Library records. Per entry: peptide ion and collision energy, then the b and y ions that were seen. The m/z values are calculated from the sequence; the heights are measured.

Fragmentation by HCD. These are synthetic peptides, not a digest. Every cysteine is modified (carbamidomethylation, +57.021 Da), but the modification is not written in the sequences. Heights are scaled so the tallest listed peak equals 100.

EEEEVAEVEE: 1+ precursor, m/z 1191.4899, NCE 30
BEGIN PEAKS
259.092 100.0 b2
277.103 20.0 y2
388.135 45.0 b3
517.178 31.0 b4
616.246 22.0 b5
687.283 42.0 b6
816.326 33.0 b7
END PEAKS

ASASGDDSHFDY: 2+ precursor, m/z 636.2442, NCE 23
BEGIN PEAKS
159.076 39.0 b2
182.081 40.0 y1
230.114 7.0 b3
297.108 7.0 y2
317.146 16.0 b4
444.177 5.0 y3
478.175 3.0 y8++
521.691 10.0 y9++
545.707 21.0 b11++
557.210 37.0 y10++
581.235 5.0 y4
600.726 23.0 y11++
668.267 7.0 y5
783.294 9.0 y6
828.312 5.0 b9
898.321 16.0 y7
955.343 69.0 y8
975.380 6.0 b10
1042.375 100.0 y9
1113.412 45.0 y10
1200.444 9.0 y11
END PEAKS

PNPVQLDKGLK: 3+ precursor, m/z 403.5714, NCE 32
BEGIN PEAKS
147.113 75.5 y1
212.103 100.0 b2
223.160 6.7 y4++
260.197 12.2 y2
309.156 13.3 b3
317.218 35.5 y3
337.216 6.7 y6++
401.245 6.7 y7++
408.224 22.2 b4
445.313 35.5 y4
450.779 8.9 y8++
499.306 41.1 y9++
536.283 13.3 b5
556.327 7.8 y10++
560.340 31.1 y5
649.367 3.3 b6
673.424 38.9 y6
801.483 34.4 y7
900.551 22.2 y8
END PEAKS

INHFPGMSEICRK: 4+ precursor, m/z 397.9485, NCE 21
BEGIN PEAKS
147.113 1.0 y1
256.634 2.0 b4++
288.668 7.0 y4++
333.672 2.0 b6++
353.189 1.0 y5++
359.844 24.0 y9+++
365.193 22.0 b3
396.705 18.0 y6++
408.867 2.0 y10+++
454.553 9.0 y11+++
462.225 15.0 y7++
463.245 8.0 y3
481.560 6.0 b12+++
490.736 34.0 y8++
492.568 100.0 y12+++
512.262 12.0 b4
539.263 50.0 y9++
576.329 6.0 y4
612.797 15.0 y10++
666.336 3.0 b6
705.371 2.0 y5
792.403 6.0 y6
END PEAKS

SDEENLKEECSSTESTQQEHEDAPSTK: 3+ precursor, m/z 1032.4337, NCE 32
BEGIN PEAKS
147.113 15.0 y1
203.066 19.0 b2
248.160 23.0 y2
332.109 26.0 b3
335.193 16.0 y3
432.245 100.0 y4
442.709 15.0 y8++
461.151 24.0 b4
503.282 82.0 y5
575.194 31.0 b5
618.309 24.0 y6
685.813 12.0 y12++
688.278 35.0 b6
729.329 24.0 y13++
747.352 32.0 y7
793.850 5.0 y14++
819.825 5.0 b14++
844.374 15.0 y15++
884.411 40.0 y8
887.890 9.0 y16++
931.406 7.0 y17++
945.416 18.0 b8
1011.421 17.0 y18++
1013.453 25.0 y9
1074.459 16.0 b9
1075.943 14.0 y19++
1140.464 29.0 y20++
1174.975 6.0 b20++
1204.511 40.0 y21++
1234.489 7.0 b10
1239.496 7.0 b21++
1261.053 8.0 y22++
1269.571 13.0 y11
1297.009 24.0 b22++
1321.521 6.0 b11
1332.528 20.0 b23++
1370.618 13.0 y12
1457.650 21.0 y13
1586.693 7.0 y14
1638.644 5.0 b14
END PEAKS

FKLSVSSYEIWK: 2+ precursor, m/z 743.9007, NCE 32
BEGIN PEAKS
147.113 20.0 y1
276.171 100.0 b2
333.192 64.0 y2
389.255 57.0 b3
446.276 28.0 y3
476.287 10.0 b4
575.319 19.0 y4
662.387 4.0 b6
670.366 25.0 y11++
738.382 13.0 y5
825.414 16.0 y6
912.446 55.0 y7
1011.515 24.0 y8
1041.525 9.0 b9
1098.547 76.0 y9
1154.609 8.0 b10
1211.631 85.0 y10
1339.726 2.0 y11
1340.688 2.0 b11
END PEAKS

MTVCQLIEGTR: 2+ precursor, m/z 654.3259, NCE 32
BEGIN PEAKS
175.119 8.0 y1
233.095 27.0 b2
276.167 2.0 y2
332.164 4.0 b3
333.188 30.0 y3
462.231 37.0 y4
488.748 12.0 y8++
492.194 3.0 b4
538.282 2.0 y9++
575.315 47.0 y5
620.253 2.0 b5
688.399 48.0 y6
733.337 2.0 b6
816.457 52.0 y7
976.488 100.0 y8
1075.556 45.0 y9
1176.604 13.0 y10
END PEAKS

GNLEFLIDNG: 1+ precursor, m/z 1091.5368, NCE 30
BEGIN PEAKS
172.072 50.0 b2
190.082 13.0 y2
285.156 100.0 b3
305.109 30.4 y3
414.198 65.2 b4
418.193 14.1 y4
531.277 16.3 y5
561.267 72.8 b5
674.351 78.3 b6
787.435 20.7 b7
END PEAKS

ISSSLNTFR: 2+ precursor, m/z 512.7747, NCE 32
BEGIN PEAKS
175.119 13.0 y1
201.123 20.0 b2
322.187 4.0 y2
423.235 12.0 y3
537.278 34.0 y4
650.362 20.0 y5
737.394 23.0 y6
824.426 72.0 y7
911.458 100.0 y8
END PEAKS

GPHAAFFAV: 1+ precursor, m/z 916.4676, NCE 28
BEGIN PEAKS
292.140 39.0 b3
363.178 54.0 b4
434.215 83.0 b5
554.297 2.0 y5
581.283 99.0 b6
728.352 100.0 b7
762.393 33.0 y7
799.389 81.0 b8
END PEAKS

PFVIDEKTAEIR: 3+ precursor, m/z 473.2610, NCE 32
BEGIN PEAKS
175.119 23.0 y1
245.128 62.0 b2
288.203 47.0 y2
295.169 2.0 y5++
344.197 32.0 b3
359.216 12.0 y6++
415.226 16.0 b7++
417.246 17.0 y3
423.738 19.0 y7++
465.750 2.0 b8++
481.251 22.0 y8++
488.283 41.0 y4
537.793 43.0 y9++
572.308 22.0 b5
587.327 43.0 y10++
589.330 100.0 y5
660.862 34.0 y11++
701.350 4.0 b6
717.425 14.0 y6
829.445 3.0 b7
846.468 9.0 y7
961.495 21.0 y8
1074.579 11.0 y9
END PEAKS